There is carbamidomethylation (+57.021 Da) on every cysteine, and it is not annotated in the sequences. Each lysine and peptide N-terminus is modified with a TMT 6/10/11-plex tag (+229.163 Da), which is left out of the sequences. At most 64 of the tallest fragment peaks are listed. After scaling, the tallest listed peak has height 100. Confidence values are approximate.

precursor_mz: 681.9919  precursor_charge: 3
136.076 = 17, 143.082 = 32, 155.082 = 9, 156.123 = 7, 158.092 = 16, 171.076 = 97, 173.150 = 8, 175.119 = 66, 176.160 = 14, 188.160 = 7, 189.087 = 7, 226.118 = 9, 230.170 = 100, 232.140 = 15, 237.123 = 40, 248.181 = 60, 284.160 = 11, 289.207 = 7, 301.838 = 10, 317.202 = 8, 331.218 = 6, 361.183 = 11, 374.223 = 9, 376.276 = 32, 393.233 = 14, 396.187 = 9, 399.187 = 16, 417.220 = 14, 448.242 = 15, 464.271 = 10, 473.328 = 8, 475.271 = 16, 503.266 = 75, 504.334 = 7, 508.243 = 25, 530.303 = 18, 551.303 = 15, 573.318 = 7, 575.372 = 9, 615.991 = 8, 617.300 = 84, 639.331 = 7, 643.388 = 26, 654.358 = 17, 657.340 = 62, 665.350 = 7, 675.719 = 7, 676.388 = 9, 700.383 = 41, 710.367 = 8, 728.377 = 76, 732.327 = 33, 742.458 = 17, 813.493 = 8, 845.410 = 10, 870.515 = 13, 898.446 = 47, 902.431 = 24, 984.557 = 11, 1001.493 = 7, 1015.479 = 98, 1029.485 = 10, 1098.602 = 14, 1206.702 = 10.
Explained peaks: 143.082: internal-P[Oxidation]G-CO, 155.082: internal-PG, 158.092: y1-NH3, 171.076: internal-P[Oxidation]G, 175.119: y1, 226.118: internal-PGA, 230.170: tag ion, 284.160: internal-P[Oxidation]GL, 289.207: a1, 317.202: b1, 361.183: y3, 374.223: b2, 396.187: internal-PGAP[Oxidation]G, 399.187: internal-P[Oxidation]GLD, 475.271: a3, 503.266: b3, 508.243: y10 2+, 617.300: y6, 639.331: b5-H2O, 657.340: b5, 700.383: a6, 710.367: b6-H2O, 728.377: b6, 732.327: y7, 845.410: y8, 898.446: b8, 902.431: y9, 1001.493: a9, 1015.479: y10, 1029.485: b9
Peptide candidates: {"SGEPGAP[Oxidation]GMP[Oxidation]GLDGAQGER": "75%"}

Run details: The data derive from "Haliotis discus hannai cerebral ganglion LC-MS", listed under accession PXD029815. This one is from Haliotis discus hannai. Proteins were subjected to digestion with trypsin. Recorded with HCD fragmentation (instrument: LTQ FT).